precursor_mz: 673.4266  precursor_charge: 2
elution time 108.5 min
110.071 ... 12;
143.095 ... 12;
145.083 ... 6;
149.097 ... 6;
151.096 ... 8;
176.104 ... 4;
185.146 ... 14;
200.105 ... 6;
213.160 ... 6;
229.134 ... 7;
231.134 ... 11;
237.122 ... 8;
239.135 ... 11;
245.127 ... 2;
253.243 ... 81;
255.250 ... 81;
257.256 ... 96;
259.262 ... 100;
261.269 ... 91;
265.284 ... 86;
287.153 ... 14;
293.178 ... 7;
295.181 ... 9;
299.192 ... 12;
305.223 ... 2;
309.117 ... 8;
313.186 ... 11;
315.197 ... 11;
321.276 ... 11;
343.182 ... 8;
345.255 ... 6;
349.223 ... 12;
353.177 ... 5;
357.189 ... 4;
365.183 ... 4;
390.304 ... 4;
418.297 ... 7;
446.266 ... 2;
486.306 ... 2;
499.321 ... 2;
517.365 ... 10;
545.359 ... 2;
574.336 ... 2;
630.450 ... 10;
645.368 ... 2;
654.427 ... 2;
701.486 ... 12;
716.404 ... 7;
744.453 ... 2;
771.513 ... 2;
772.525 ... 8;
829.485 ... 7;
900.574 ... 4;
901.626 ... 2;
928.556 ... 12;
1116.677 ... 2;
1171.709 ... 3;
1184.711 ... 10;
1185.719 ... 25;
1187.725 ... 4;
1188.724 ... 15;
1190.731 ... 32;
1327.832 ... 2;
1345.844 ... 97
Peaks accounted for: y(4) 446.266; y(5) 574.336; y(6) 645.368; y(7) 716.404; y(8) 829.485; y(9) 928.556; b(1) 418.297; b(2) 517.365; b(3) 630.450; b(4) 701.486; b(5) 772.525; b(6) 900.574; y(2)-NH3 245.127; a(1) 390.304; p 1345.844
Proposed sequence: [TMTpro]-IVLAAQAISR, strong
PTMs: a TMTpro tag on the N-terminus | Calculated monoisotopic mass: 1344.8414 Da | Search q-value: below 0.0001 | Stretches of unproven order: A7-R10

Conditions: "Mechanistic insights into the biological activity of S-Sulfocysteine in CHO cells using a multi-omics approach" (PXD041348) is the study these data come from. Sample: Cricetulus griseus. Recorded for this sample: run type: fraction series; strain: CHO-K1 GS; material: cells; extract: tryptic peptides, high pH reversed-phase fraction; fraction: fraction 4. The digesting enzyme was trypsin. Measured on timsTOF Pro.